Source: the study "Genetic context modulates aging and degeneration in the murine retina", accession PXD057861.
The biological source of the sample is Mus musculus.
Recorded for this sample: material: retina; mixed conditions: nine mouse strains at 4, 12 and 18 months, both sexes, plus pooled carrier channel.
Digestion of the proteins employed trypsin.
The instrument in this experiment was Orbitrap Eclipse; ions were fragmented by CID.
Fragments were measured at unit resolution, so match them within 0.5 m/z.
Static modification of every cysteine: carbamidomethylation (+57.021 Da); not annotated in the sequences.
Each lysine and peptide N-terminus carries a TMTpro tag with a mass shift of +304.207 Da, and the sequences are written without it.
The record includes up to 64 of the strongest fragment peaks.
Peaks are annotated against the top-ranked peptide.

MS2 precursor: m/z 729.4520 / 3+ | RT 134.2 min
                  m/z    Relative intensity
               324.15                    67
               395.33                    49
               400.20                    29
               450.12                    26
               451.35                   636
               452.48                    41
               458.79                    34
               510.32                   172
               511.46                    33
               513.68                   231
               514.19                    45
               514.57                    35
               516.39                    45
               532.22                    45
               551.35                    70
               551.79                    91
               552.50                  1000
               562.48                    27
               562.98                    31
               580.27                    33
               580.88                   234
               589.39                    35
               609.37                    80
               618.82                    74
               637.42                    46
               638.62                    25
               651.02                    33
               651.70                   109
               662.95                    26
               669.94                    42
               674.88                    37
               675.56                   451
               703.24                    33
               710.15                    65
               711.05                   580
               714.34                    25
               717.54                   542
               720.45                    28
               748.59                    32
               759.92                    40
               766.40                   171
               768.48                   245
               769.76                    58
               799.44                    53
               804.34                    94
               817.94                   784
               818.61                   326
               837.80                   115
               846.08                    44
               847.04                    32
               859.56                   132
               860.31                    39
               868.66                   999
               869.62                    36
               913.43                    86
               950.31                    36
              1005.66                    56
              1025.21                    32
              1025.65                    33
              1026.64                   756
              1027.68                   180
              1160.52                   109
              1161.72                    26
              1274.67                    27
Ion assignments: 552.50 y2 | 868.66 b15^2 | 817.94 b14^2 | 1026.64 b8 | 451.35 y1 | 711.05 b12^2 | 675.56 b11^2 | 768.48 b13^2 | 580.88 y8^2 | 513.68 b8^2 | 1027.68 b8 M+1 | 766.40 y4 | 859.56 b15-H2O^2 | 837.80 y5 | 651.70 y3 | 1160.52 y8 | 913.43 b7 or y15^2 | 637.42 y9^2 | 452.48 y1 M+1 | 589.39 b4 | 562.48 b9^2
Best match: GGLGPLNIPLLADVTK
Probability: 99%
Molecular formula: C88[13C]14H174N20[15N]4O27
Error: +0.5 ppm
Explained intensity: 72%
Bonds covered: 9 of 15
Species: Mus musculus
Termini: one end was not made by the enzyme
Stretches of unproven order: G1-G4, P5-N7